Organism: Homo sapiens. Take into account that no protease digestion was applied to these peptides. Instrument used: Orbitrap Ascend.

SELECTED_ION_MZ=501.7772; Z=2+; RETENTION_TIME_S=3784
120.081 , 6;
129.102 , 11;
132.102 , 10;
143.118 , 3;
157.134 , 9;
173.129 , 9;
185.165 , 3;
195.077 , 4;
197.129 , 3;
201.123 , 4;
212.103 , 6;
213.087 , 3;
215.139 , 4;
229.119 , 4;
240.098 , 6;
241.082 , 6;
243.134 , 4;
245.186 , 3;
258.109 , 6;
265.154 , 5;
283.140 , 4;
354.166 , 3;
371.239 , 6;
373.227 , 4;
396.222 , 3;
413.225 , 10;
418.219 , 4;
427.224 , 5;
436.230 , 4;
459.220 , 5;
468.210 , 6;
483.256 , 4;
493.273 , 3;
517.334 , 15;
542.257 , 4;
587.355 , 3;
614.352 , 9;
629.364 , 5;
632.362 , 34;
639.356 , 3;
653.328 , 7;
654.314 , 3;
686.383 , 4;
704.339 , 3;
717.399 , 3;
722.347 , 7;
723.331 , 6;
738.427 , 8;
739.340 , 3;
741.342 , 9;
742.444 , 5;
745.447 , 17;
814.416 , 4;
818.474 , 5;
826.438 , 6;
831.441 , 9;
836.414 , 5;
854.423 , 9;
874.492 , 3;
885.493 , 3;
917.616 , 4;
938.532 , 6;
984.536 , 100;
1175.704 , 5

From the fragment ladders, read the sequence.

A neutral mass of 1001.540 Da follows from the precursor at m/z 501.7772 with charge 2+.

y series, C-terminal end first, starting from the mass of water plus a proton (19.018):
y1 132.102: +113.084 = L/I
y2 245.186: +113.084 = L/I
y ion 517.334: +272.148 = a gap, not read here
y ion 632.362: +115.028 = D
y ion 745.447: +113.085 = L/I
y ion 874.492: +129.045 = E
Interval from the last y ion to the full peptide (MH+): 128.06 = Q

Combined: QELD[272.148]LL. These steps give only the mass of each gap. L stands for leucine or isoleucine, which have the same mass.

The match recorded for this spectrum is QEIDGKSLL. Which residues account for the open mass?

- GKS: calculated 272.148, observed 272.148
Its calculated mass is 1001.539 Da, and the precursor gives 1001.540.

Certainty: very high, 99%
Annotation:
- 132.102: y1
- 240.098: b2-18
- 241.082: b2-17
- 245.186: y2
- 258.109: b2
- 354.166: b3-17
- 373.227: y7^2
- 427.224: b8-18^2
- 436.230: b8^2
- 468.210: b4-18
- 517.334: y5
- 614.352: y6-18
- 632.362: y6
- 653.328: b6-18
- 654.314: b6-17
- 741.342: b7-17
- 745.447: y7
- 854.423: b8-17
- 874.492: y8